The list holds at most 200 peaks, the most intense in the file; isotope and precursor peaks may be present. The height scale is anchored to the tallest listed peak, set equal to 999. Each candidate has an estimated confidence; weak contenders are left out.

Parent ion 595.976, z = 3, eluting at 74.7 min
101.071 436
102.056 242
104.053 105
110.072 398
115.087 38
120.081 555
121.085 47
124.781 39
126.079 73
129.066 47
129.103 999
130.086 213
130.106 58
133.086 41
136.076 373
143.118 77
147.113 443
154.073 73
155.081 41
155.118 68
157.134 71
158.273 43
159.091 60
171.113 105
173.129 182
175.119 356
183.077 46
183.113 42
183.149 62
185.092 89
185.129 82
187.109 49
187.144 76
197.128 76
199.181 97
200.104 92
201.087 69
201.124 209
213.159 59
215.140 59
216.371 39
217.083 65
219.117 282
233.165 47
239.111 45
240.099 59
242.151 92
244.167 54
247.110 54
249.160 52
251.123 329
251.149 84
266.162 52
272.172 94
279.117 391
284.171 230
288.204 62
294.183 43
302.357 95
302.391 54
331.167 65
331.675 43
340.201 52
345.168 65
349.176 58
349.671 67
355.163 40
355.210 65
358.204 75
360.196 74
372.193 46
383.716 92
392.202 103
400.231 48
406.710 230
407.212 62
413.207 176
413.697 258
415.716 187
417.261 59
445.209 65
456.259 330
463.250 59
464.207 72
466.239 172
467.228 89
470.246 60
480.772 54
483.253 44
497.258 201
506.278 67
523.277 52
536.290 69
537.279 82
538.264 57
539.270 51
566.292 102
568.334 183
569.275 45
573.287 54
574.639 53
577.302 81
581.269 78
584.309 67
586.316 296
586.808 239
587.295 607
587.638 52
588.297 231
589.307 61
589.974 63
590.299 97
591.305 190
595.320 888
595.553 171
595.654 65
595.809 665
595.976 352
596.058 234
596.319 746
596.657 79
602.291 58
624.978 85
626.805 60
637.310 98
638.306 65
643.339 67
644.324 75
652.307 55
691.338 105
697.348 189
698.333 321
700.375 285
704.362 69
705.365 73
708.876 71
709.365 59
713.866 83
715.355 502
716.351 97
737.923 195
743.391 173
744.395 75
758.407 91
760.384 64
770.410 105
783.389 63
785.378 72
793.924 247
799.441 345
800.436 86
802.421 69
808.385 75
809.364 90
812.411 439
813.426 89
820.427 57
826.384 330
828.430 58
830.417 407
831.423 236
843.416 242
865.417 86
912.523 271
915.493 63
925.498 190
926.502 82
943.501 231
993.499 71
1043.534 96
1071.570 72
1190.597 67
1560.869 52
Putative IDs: {"M[Oxidation]VIHVFSLQQMTAHK": "99%"}
Chemical formula: C79H128N22O21S2
Monoisotopic mass: 1784.9066 Da
Neutral mass: 1784.906 Da
Residues the ladder does not order: M1-V2
Fragment annotation: 101.071 (imm(Q)) | 104.053 (imm(M)) | 110.072 (imm(H)) | 120.081 (imm(F)) | 121.085 (imm(F) isotope) | 129.103 (y(1)-H2O) | 130.086 (y(1)-NH3) | 130.106 (y(1)-H2O isotope) | 147.113 (y(1)) | 173.129 (internal SL-CO) | 183.113 (b(2)-CH4SO) | 201.124 (internal SL) | 213.159 (internal VI) | 219.117 (a(2)) | 242.151 (internal LQ) | 247.110 (b(2)) | 251.149 (internal IH) | 266.162 (y(2)-H2O) | 284.171 (y(2)) | 349.176 (y(6)-H2O^2+) | 349.671 (y(6)-NH3^2+) | 355.210 (y(3)) | 360.196 (b(3)) | 372.193 (b(6)^2+) | 406.710 (b(7)-H2O^2+) | 407.212 (b(7)-H2O^2+ isotope) | 413.207 (y(7)-H2O^2+) | 413.697 (y(7)-NH3^2+) | 415.716 (b(7)^2+) | 456.259 (y(4)) | 463.250 (b(8)-H2O^2+) | 470.246 (y(8)-NH3^2+) | 497.258 (b(4)) | 536.290 (b(9)^2+) | 586.808 (y(10)-H2O^2+) | 587.295 (y(5)) | 588.297 (y(5) isotope) | 589.974 (prec-H2O^3+) | 590.299 (prec-NH3^3+) | 591.305 (b(10)-H2O^2+) | 595.976 (prec^3+) | 697.348 (y(6)-H2O) | 698.333 (y(6)-NH3) | 705.365 (y(12)-NH3^2+) | 713.866 (y(12)^2+) | 715.355 (y(6)) | 743.391 (b(6)) | 744.395 (b(6) isotope) | 770.410 (y(13)^2+) | 812.411 (b(7)-H2O) | 826.384 (y(7)-NH3) | 830.417 (b(7)) | 831.423 (b(7) isotope) | 843.416 (y(7)) | 925.498 (b(8)-H2O) | 926.502 (b(8)-H2O isotope) | 943.501 (b(8)) | 1043.534 (y(9)) | 1071.570 (b(9)) | 1190.597 (y(10))
Looks chimeric with: MFIVNTNVPR (2+, m/z 595.82): 175.119 (y(1)) | 272.172 (y(2)) | 279.117 (b(2)) | 392.202 (b(3)) | 700.375 (y(6)) | 799.441 (y(7)) | 912.523 (y(8))

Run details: Sample organism: Homo sapiens. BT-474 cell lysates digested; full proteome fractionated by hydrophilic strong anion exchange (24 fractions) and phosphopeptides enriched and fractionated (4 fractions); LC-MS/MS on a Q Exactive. Conditions of this sample: material: cultured breast cancer cells; fraction: 01. The proteins were cleaved with trypsin. Which fragmentation method? HCD.